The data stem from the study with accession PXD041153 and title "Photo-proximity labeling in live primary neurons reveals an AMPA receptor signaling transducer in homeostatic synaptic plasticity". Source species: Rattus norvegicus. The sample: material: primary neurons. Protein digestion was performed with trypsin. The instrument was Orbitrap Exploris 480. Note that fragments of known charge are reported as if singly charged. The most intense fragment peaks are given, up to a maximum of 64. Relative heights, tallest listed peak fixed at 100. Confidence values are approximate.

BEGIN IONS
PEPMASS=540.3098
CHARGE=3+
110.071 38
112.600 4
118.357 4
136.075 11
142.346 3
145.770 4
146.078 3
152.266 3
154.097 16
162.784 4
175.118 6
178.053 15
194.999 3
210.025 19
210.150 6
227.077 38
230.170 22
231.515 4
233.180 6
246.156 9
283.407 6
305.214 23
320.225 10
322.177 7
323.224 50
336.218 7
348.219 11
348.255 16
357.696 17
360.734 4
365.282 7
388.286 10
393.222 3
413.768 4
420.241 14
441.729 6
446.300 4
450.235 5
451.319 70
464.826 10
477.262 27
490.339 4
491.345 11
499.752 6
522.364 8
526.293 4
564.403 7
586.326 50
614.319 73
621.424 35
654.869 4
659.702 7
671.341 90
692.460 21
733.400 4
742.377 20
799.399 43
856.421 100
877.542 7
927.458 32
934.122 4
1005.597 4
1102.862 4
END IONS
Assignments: {"H immonium": 110.071, "cleaved tag": 305.214, "b1": 420.241, "y1": 451.319, "b2": 477.262, "b9^2": 499.752, "y2": 564.403, "a3": 586.326, "b3": 614.319, "y3": 621.424, "b4": 671.341, "y4": 692.460, "b5": 742.377, "b6": 799.399, "b7": 856.421, "y7": 877.542, "b8": 927.458, "y9": 1005.597}
Proposed peptide: (tmtpro)-N(deam)GHGAGGAAGLK(tmtpro) - 0.99
Error: -0.5 ppm
Intensity explained: 62%
Source protein: Ethanolamine-phosphate cytidylyltransferase (Pcyt2, O88637)
Protein's organism: Rattus norvegicus
Precursor neutral mass: 1617.908 Da
Order taken from the database: none